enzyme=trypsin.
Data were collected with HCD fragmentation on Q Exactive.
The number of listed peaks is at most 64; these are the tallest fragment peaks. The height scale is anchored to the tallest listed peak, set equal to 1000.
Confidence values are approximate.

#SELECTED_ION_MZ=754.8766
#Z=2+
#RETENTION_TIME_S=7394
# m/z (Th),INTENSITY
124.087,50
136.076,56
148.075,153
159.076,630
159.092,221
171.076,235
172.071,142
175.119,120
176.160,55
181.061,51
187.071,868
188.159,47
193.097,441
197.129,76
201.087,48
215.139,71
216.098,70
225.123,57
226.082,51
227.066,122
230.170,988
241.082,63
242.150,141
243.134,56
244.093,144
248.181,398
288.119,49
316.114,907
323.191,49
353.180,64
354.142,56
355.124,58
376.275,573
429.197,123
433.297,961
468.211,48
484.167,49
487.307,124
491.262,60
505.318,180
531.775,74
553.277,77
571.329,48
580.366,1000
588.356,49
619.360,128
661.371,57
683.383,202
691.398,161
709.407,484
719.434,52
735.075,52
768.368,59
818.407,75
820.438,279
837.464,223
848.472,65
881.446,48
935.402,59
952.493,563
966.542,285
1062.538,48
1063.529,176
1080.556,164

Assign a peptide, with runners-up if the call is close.
DAELQDQEFGK[+229.1629] - almost certain

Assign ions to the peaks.
y3+ at 580.37; intact tag at 230.17; y2+ at 433.30; b3+ at 316.11; b2+ at 187.07; a2+ at 159.08; y1+ at 376.28; y6+ at 952.49; y4+ at 709.41; y5-NH3+ at 820.44; y5+ at 837.46; y7-NH3+ at 1063.53; y7+ at 1080.56; y4-H2O+ at 691.40; int. QD at 244.09; int. LQ at 242.15; b4+ at 429.20; y7-H2O++ at 531.78; int. EL-CO at 215.14; int. QD-CO at 216.10; int. EL-H2O at 225.12; int. EL at 243.13; a3+ at 288.12; int. AE at 201.09; y7-H2O+ at 1062.54

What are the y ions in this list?
y1, y2, y3, y4, y5, y6 and y7.

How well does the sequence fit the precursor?
The m/z calculates to 754.8751, so the error is +1.9 ppm.

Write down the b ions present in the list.
b2, b3 and b4.

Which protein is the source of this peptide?
182 kDa tankyrase-1-binding protein (TNKS1BP1, Q9C0C2), residues 859 to 869.